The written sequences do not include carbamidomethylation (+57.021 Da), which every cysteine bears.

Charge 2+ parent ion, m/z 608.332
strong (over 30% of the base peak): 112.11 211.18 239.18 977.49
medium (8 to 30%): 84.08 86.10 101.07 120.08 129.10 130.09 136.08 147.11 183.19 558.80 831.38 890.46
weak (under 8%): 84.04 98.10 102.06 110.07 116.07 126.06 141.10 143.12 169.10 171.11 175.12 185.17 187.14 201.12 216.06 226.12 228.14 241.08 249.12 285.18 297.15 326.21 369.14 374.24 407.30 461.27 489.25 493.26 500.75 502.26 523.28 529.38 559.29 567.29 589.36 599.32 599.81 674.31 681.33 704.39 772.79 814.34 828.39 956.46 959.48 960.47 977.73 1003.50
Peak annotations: -
What it could be: no peptide assigned
Neutral mass: 1214.649 Da

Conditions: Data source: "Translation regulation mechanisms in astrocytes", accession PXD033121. The sample was taken from Mus musculus. Cleavage enzyme: trypsin. Note that the data were acquired on Q Exactive HF with HCD fragmentation.